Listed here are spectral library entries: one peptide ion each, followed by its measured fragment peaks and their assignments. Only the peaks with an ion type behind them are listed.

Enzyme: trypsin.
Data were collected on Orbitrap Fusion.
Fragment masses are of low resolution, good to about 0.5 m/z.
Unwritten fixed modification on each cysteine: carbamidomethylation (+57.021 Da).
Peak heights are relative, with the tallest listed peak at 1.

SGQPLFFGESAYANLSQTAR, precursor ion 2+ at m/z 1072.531
175.1, 0.252 (y1);
273.1, 0.369 (b3);
347.2, 0.177 (y3);
370.1, 0.166 (b4);
455.2, 0.160 (a5);
458.1, 0.155 (y4-NH3);
475.3, 0.156 (y4);
483.2, 0.318 (b5);
562.2, 0.552 (y5);
630.3, 0.400 (b6);
631.3, 0.185 (b6 13C);
675.3, 0.204 (y6);
777.4, 0.305 (b7);
789.4, 0.428 (y7);
831.3, 0.213 (y15²⁺);
860.6, 0.176 (y8);
936.9, 1.000 (y17²⁺);
963.3, 0.152 (b9);
1023.4, 0.313 (y9);
1024.4, 0.192 (y9 13C);
1063.4, 0.209 (precursor-H2O²⁺);
1181.5, 0.787 (y11);
1182.5, 0.314 (y11 13C);
1310.6, 0.249 (y12);
1367.5, 0.964 (y13);
1368.6, 0.606 (y13 13C);
1514.7, 0.566 (y14);
1515.6, 0.404 (y14 13C);
1661.7, 0.283 (y15);
1662.7, 0.165 (y15 13C)
How sure: secure

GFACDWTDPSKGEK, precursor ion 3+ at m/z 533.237
120.1, 0.245 (Imm-F);
147.1, 0.168 (y1);
159.0, 0.171 (Imm-W);
177.1, 1.000 (a2);
205.0, 0.312 (b2);
276.1, 0.221 (y2 or b3);
323.1, 0.159 (y6²⁺);
333.2, 0.091 (y3);
524.7, 0.368 (y9²⁺);
581.8, 0.160 (y10²⁺);
645.3, 0.556 (y6);
646.3, 0.165 (y6 13C);
661.8, 0.224 (y11²⁺ or b12²⁺);
697.2, 0.452 (y12²⁺);
760.3, 0.128 (y7);
861.3, 0.294 (y8);
862.4, 0.099 (y8 13C);
1047.4, 0.118 (y9);
1162.4, 0.115 (y10)
How sure: secure